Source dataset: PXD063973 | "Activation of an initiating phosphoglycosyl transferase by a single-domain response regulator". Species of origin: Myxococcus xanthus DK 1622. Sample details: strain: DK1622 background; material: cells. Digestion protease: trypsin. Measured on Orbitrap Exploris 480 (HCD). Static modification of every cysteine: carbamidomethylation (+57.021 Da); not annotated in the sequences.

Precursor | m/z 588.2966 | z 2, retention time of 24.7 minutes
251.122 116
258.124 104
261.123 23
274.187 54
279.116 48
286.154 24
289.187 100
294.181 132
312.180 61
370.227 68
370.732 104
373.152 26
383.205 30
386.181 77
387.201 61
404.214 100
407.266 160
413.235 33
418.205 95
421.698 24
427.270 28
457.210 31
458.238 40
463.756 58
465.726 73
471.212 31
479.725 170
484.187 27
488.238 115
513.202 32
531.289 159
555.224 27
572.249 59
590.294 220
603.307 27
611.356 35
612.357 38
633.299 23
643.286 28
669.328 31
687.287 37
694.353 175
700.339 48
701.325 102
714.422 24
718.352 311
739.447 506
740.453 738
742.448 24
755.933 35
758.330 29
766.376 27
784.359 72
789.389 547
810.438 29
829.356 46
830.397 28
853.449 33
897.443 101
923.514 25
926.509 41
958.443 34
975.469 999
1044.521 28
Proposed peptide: TVWAQWDAAK [99%]
Modifications: none
Elemental formula: C55H78N14O15
Precursor error: +1.3 ppm
Explained intensity: 46%
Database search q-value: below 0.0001
Protein: Peptidase, S9B (Dipeptidyl peptidase IV) subfamily (MXAN_6038, Q1CZK0)
Location: 282-291
Precursor neutral mass: 1174.579 Da
Assignments:
251.122 116 unknown
258.124 104 int. WA
261.123 23 unknown
274.187 54 unknown
279.116 48 unknown
286.154 24 int. VW
289.187 100 y3
294.181 132 unknown
312.180 61 unknown
370.227 68 unknown
370.732 104 unknown
373.152 26 int. WDA
383.205 30 unknown
386.181 77 int. WAQ
387.201 61 b3
404.214 100 y4
407.266 160 unknown
413.235 33 unknown
418.205 95 unknown
421.698 24 unknown
427.270 28 unknown
457.210 31 unknown
458.238 40 b4
463.756 58 unknown
465.726 73 unknown
471.212 31 unknown
479.725 170 y8-NH3++
484.187 27 unknown
488.238 115 y8++
513.202 32 unknown
531.289 159 unknown
555.224 27 unknown
572.249 59 unknown
590.294 220 y5
603.307 27 unknown
611.356 35 unknown
612.357 38 unknown
633.299 23 unknown
643.286 28 unknown
669.328 31 unknown
687.287 37 unknown
694.353 175 unknown
700.339 48 y6-H2O
701.325 102 y6-NH3
714.422 24 unknown
718.352 311 y6
739.447 506 unknown
740.453 738 unknown
742.448 24 unknown
755.933 35 unknown
758.330 29 unknown
766.376 27 unknown
784.359 72 unknown
789.389 547 y7
810.438 29 unknown
829.356 46 unknown
830.397 28 unknown
853.449 33 unknown
897.443 101 unknown
923.514 25 unknown
926.509 41 unknown
958.443 34 b8
975.469 999 y8
1044.521 28 unknown